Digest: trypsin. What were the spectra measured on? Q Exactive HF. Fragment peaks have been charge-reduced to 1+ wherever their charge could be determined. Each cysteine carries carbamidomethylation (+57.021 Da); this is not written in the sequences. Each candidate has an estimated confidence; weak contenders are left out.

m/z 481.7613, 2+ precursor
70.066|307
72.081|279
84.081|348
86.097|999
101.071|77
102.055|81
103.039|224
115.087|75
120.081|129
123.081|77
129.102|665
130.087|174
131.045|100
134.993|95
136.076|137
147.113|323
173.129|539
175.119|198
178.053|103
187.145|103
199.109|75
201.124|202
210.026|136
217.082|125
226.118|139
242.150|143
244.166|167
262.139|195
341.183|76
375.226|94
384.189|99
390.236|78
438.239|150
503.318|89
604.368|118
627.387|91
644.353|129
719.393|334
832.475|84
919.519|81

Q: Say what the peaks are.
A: 84.081 is Imm-K-NH3 | 86.097 is Imm-L/I | 129.102 is y1-H2O | 130.087 is y1-NH3 | 131.045 is b1 | 147.113 is y1 | 226.118 is b2-H2O | 262.139 is y2 | 390.236 is y3 | 503.318 is y4 | 604.368 is y5 | 719.393 is y6 | 832.475 is y7

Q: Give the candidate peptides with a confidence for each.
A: (+43.01)-SIDTLKDK
Conf.: 0.90

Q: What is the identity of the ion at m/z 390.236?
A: m/z 390.236 represents y3, namely the last 3 residues (KDK), charge 1+.